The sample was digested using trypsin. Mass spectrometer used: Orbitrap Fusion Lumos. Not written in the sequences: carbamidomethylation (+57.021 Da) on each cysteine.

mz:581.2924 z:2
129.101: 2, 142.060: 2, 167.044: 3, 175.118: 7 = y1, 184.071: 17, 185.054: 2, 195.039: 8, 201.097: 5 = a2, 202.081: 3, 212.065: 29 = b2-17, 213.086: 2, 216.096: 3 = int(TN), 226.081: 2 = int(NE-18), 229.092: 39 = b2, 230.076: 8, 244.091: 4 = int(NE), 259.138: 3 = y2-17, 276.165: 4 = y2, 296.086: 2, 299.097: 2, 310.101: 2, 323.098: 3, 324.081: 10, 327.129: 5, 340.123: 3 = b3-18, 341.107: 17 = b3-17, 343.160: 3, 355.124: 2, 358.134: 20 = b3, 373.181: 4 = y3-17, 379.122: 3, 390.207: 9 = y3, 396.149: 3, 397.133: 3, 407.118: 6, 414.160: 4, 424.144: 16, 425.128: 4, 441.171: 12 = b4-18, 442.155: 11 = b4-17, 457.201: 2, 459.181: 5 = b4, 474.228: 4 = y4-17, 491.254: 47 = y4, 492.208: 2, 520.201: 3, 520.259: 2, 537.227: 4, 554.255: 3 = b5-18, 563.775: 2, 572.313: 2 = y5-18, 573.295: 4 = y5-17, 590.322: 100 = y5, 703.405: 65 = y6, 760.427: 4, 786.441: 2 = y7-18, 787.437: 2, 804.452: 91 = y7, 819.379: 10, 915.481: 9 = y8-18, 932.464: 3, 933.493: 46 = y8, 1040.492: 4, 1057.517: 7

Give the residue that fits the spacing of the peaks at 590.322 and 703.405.
Subtraction gives 113.083, which matches the residue mass of leucine or isoleucine (L/I) (113.084).

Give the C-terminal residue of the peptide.
Arginine (R).

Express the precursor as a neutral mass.
Using (m/z − 1.00728) × 2, the mass is 1160.570 Da.

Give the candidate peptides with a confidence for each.
#1 NNETIVTNTR - firm, 99%

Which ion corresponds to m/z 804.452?
The peak at m/z 804.452 is the ion y7, which here means the last 7 residues (TIVTNTR), charge 1+.